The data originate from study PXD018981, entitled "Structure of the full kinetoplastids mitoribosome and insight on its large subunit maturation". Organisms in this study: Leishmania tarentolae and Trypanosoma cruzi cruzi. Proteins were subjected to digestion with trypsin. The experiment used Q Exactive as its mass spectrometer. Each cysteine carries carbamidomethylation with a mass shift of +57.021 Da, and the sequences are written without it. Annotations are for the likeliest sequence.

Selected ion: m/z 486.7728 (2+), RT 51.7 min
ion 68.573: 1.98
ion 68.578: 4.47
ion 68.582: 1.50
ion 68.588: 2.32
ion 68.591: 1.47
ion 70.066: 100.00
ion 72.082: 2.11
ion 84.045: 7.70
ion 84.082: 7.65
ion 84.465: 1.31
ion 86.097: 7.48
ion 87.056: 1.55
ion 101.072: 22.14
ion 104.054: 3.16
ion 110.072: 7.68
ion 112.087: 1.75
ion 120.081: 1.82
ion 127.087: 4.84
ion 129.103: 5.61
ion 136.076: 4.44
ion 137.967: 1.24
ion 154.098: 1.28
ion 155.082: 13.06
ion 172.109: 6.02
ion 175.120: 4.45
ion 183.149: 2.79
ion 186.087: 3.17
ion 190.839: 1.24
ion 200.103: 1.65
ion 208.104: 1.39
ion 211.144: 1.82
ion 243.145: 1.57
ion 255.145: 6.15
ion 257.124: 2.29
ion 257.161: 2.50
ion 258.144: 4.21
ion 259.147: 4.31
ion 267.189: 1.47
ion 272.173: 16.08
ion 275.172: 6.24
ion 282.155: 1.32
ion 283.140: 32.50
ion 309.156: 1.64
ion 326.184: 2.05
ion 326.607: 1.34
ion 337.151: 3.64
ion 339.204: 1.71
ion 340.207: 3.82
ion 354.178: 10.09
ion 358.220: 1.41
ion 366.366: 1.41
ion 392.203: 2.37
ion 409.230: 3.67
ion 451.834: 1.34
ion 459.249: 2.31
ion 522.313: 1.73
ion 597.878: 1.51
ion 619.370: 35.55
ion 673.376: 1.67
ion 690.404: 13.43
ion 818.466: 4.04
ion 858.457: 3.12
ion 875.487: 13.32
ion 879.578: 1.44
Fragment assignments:
| m/z | ion |
|---|---|
| 175.120 | y1 +R |
| 272.173 | y2 +P |
| 409.230 | y3 +H |
| 522.313 | y4 +L |
| 619.370 | y5 +P |
| 690.404 | y6 +A |
| 818.466 | y7 +Q |
| 875.487 | y8 +G |
| 155.082 | b2 +PG |
| 283.140 | b3 +Q |
| 354.178 | b4 +A |
| 392.203 | y3-NH3 |
| 673.376 | y6-NH3 |
| 858.457 | y8-NH3 |
| 337.151 | b4-NH3 |
| 127.087 | a2 |
| 255.145 | a3 |
| 326.184 | a4 |
| 172.109 | int(QA-CO) |
| 183.149 | int(PL-CO) |
| 186.087 | int(GQ) |
| 200.103 | int(QA) |
| 211.144 | int(PL) |
| 257.124 | int(GQA) |
| 70.066 | imm P |
| 84.045 | imm Q-NH3 |
| 86.097 | imm L/I |
| 101.072 | imm Q |
| 110.072 | imm H |
| 112.087 | imm R-NH3 |
Top candidate: PGQAPLHPR
P(correct): 0.99
PTMs: none; Chemical formula: C43H69N15O11; Calculated monoisotopic mass: 971.5301 Da; Intensity explained: 80%; Cleavages seen: 8 of 8; Source protein: Treble clef zinc finger domain-containing protein (LtaPh_1803400, A0A640KEX0); Protein's organism: Leishmania tarentolae; Peptide ends: one end was not made by the enzyme